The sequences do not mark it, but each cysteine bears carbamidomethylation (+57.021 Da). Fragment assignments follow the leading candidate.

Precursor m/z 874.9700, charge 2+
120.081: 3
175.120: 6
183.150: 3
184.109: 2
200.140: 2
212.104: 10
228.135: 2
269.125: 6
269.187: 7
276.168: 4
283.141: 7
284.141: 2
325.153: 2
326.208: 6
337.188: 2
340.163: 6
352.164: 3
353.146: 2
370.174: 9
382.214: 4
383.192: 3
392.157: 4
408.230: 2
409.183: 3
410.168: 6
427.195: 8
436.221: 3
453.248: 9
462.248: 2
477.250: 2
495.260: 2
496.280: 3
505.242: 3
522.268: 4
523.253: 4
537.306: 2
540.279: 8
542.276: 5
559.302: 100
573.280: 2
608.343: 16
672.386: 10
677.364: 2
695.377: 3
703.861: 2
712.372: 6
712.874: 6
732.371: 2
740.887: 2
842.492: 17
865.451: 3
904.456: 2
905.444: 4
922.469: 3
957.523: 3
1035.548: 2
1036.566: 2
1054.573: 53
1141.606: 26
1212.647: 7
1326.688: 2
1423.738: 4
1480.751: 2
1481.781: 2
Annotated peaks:
ion	m/z
y1 +R	175.12
y2 +T	276.17
y3 +W	462.25
y4 +P	559.30
y5 +I	672.39
y7 +GL	842.49
y8 +D	957.52
y9 +P	1054.57
y10 +S	1141.61
y11 +A	1212.65
y12 +N	1326.69
y13 +P	1423.74
y13^2	712.37
y14 +G	1480.75
y14^2	740.89
b2 +[+42.0106]-LL	269.19
b3 +G	326.21
b5 +PN	537.31
b6 +A	608.34
b7 +S	695.38
y4-17	542.28
y9-18	1036.57
y13-17^2	703.86
y14-17^2	732.37
b7-18	677.36
int. PN-28	184.11
int. PN	212.10
int. GPN	269.13
int. PNA	283.14
int. PW	284.14
int. GPNA	340.16
int. PNAS	370.17
int. PDGL	383.19
int. PDGLI	496.28
y13^2 M+1	712.87
Candidate: [+42.0106]-LLGPNASPDGLIPWTR, probable
Formula: C80H125N21O23
Error: -0.2 ppm
Bonds covered: 13 of 15
Stretches of unproven order: L1-L2, G10-L11

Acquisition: This one is from Homo sapiens. Protein cleavage by trypsin. Fragmentation by HCD.